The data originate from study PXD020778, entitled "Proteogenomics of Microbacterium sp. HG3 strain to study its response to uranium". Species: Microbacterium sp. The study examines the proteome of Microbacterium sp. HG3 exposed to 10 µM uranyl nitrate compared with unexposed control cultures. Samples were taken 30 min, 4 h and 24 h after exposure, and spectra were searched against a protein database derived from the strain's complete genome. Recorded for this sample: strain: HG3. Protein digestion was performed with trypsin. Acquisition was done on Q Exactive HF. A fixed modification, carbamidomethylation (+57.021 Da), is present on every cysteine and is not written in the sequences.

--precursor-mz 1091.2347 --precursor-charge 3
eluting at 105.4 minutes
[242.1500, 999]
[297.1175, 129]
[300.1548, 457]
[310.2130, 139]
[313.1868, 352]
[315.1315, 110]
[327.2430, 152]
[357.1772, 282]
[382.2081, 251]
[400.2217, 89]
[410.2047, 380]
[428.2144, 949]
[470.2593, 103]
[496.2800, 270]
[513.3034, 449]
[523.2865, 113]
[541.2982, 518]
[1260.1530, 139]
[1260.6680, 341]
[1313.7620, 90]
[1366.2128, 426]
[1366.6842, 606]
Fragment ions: 1260.1530 = y24 2+, 242.1500 = b3, 313.1868 = b4, 428.2144 = b5, 541.2982 = b6, 410.2047 = b5-H2O, 523.2865 = b6-H2O, 400.2217 = a5, 513.3034 = a6, 300.1548 = int. LAD
Proposed peptide: GALADIPDPALQASLYETGGASAISVLTEERR (0.60)
Precursor neutral mass: 3270.682 Da